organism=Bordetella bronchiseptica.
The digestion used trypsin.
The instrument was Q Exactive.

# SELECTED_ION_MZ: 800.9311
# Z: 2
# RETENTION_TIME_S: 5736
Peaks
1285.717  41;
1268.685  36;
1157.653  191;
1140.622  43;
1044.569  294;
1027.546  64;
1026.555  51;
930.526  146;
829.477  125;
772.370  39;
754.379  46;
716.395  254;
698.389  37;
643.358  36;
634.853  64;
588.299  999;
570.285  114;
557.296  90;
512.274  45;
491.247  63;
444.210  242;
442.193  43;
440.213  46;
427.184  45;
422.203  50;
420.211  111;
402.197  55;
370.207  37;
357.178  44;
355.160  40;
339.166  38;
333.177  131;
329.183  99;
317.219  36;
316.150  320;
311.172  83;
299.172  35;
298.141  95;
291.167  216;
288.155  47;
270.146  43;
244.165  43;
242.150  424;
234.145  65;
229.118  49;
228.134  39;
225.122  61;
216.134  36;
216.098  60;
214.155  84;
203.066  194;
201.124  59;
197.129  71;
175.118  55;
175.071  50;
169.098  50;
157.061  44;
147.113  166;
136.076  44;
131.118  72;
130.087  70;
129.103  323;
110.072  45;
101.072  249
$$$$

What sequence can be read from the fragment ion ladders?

Precursor m/z 800.9311 at 2+ works out to 1599.848 Da neutral mass.

y ladder from the C-terminus, baseline water + proton = 19.018:
y1 147.113: +128.095 = K
y2 234.145: +87.032 = S
y3 291.167: +57.022 = G
y4 420.211: +129.044 = E
y5 491.247: +71.036 = A
y6 588.299: +97.052 = P
y7 716.395: +128.096 = K
y8 829.477: +113.082 = L/I
y9 930.526: +101.049 = T
y10 1044.569: +114.043 = N
y11 1157.653: +113.084 = L/I
y12 1285.717: +128.064 = Q
Step from the last y ion to MH+: 315.14 = a gap that fits E + W (order open)

Stepping through the b ions from the N-terminus, beginning from a proton (1.007):
b2 203.066: +202.059 = a gap that fits A + M, or D + S (order open)
b3 316.150: +113.084 = L/I
b4 444.210: +128.060 = Q
b5 557.296: +113.086 = L/I

From these steps alone: <202.059>LQLNTLKPAEGSK. Any L could be I.

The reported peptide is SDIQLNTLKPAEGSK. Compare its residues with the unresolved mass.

- SD: calculated 202.059, observed 202.059
Total: 1599.847 Da calculated, 1599.848 Da from the precursor.

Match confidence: confident, 99%
Interpreted peaks: [(588.299, "y6"), (242.150, "int IQ"), (129.103, "y1-H2O"), (316.150, "b3"), (1044.569, "y10"), (716.395, "y7"), (101.072, "imm. Q"), (444.210, "b4"), (291.167, "y3"), (203.066, "b2"), (1157.653, "y11"), (147.113, "y1"), (930.526, "y9"), (829.477, "y8"), (570.285, "y6-H2O"), (420.211, "y4"), (329.183, "int LNT"), (298.141, "b3-H2O"), (557.296, "b5"), (214.155, "int IQ-CO"), (311.172, "int LNT-H2O"), (130.087, "y1-NH3"), (234.145, "y2"), (634.853, "y12-NH3^2"), (1027.546, "y10-NH3"), (491.247, "y5"), (216.098, "int NT"), (201.124, "int DI-CO"), (402.197, "y4-H2O"), (1026.555, "y10-H2O"), (175.071, "a2"), (169.098, "int PA"), (229.118, "int DI"), (288.155, "a3"), (754.379, "b7-H2O"), (427.184, "b4-NH3"), (357.178, "int DIQ"), (1140.622, "y11-NH3"), (442.193, "int PAEGS"), (1285.717, "y12"), (355.160, "int PAEG"), (228.134, "int LN"), (698.389, "y7-H2O"), (216.134, "y2-H2O"), (1268.685, "y12-NH3"), (643.358, "y12^2")]